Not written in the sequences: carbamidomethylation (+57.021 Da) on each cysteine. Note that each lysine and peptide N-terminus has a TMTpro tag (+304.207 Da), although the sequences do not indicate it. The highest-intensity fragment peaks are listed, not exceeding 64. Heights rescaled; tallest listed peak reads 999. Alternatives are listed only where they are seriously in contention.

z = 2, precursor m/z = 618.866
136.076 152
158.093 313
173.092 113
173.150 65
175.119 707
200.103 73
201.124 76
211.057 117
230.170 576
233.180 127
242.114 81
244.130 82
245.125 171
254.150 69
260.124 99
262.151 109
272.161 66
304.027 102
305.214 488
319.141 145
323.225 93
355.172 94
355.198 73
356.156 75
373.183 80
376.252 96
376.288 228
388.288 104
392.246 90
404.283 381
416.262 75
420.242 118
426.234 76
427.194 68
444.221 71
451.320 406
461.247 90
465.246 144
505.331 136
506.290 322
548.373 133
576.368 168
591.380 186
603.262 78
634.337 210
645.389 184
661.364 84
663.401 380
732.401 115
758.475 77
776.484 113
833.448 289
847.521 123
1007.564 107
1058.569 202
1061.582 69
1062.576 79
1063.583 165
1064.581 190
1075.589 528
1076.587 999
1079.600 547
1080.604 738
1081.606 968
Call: VTASLAQSR
Certainty: 99%
Mods: only the fixed ones | Formula: C46[13C]7H94N14[15N]2O17 | Monoisotopic mass: 1235.7158 Da | Matched intensity: 36% | Bond coverage: 8 of 8 | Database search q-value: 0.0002 | Residues the ladder does not order: none
Peak annotations:
ion	m/z
y1	175.119
y2	262.151
y4	461.247
y6	661.364
y7	732.401
y8	833.448
b1	404.283
b2	505.331
b3	576.368
b4	663.401
b5	776.484
b6	847.521
y1-NH3	158.093
y2-NH3	245.125
y3-NH3	373.183
y4-NH3	444.221
b4-H2O	645.389
b5-H2O	758.475
a1	376.288
a3	548.373
internal TAS-H2O	242.114
internal ASL-H2O	254.150
internal TAS	260.124
internal ASL	272.161
cleaved tag	305.214

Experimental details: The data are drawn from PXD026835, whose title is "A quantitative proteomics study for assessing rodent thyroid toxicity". The sample was obtained from Rattus norvegicus. Male Wistar rats were fed the direct thyroid toxicant propylthiouracil or the indirect toxicant phenytoin at two doses for 2 or 4 weeks, or 4 weeks plus 2 weeks recovery, with vehicle-diet controls, to study thyroid toxicity by multi-omics. Liver and thyroid proteomes were measured in TMTpro 16-plex mixes, each combining treatment groups, controls and a pooled reference. The runs here are the two fractions of one liver TMT mix. The sample: strain: Wistar (RjHan:WI), male; material: liver; fraction: 1. The peptides result from digestion with trypsin. Mass spectrometer Q Exactive HF, fragmentation HCD.